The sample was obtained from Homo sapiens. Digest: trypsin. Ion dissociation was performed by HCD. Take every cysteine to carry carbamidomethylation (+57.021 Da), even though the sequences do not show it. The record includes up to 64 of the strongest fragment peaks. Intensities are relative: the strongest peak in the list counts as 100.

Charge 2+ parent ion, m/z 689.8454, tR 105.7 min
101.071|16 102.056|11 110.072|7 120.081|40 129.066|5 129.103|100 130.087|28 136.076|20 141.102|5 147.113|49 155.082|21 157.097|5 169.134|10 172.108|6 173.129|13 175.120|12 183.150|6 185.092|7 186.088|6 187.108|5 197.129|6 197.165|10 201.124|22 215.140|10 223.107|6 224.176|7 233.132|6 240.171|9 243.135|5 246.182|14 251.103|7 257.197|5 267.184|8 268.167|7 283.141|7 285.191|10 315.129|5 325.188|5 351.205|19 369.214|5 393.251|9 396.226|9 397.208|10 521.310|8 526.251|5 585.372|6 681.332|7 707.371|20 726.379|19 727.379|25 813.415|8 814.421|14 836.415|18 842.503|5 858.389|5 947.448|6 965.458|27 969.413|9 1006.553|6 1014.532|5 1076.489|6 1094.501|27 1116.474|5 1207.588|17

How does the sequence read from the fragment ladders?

Precursor: m/z 689.8454; charge: 2+; neutral mass: 1377.676 Da.

y-ion series, C-terminus onward, starting at 19.018 (water plus a proton):
y1 147.113: +128.095 = K
y2 246.182: +99.069 = V
y3 393.251: +147.069 = F
y4 521.310: +128.059 = Q
y 707.371: +186.061 = a gap consistent with W, or A + D, or E + G
y 836.415: +129.044 = E
y 965.458: +129.043 = E
y 1094.501: +129.043 = E
y 1207.588: +113.087 = L/I
What is left from the last y ion to MH+: 171.10 = K with the terminal +43.01

b ladder (N-terminus first), start = proton (1.007):
b1 172.108: +171.101 = K with the terminal +43.01
b2 285.191: +113.083 = L/I
b 858.389: +573.198 = a gap, left open

From these steps alone: [+43.0058]-KLEEE[186.061]QFVK. L is written for L/I.

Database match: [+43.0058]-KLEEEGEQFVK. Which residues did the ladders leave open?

The gap of 186.061 is GE, calculated 186.064.
Peptide mass: 1377.678 Da (calculated).

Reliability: confident, 99%
Annotated peaks:
immonium Q	101.071
immonium E	102.056
immonium F	120.081
y(1)-H2O	129.103
y(1)-NH3	130.087
y(1)	147.113
b(1)	172.108
int LE-CO	215.140
int LE	243.135
y(2)	246.182
a(2)	257.197
b(2)-H2O	267.184
b(2)-NH3	268.167
b(2)	285.191
int GEQ	315.129
y(3)	393.251
b(3)-H2O	396.226
b(3)-NH3	397.208
y(4)	521.310
b(4)-NH3	526.251
p-NH3^2	681.332
y(6)	707.371
y(7)	836.415
b(7)	858.389
y(8)-H2O	947.448
y(8)	965.458
b(8)-NH3	969.413
y(9)-H2O	1076.489
y(9)	1094.501
y(10)	1207.588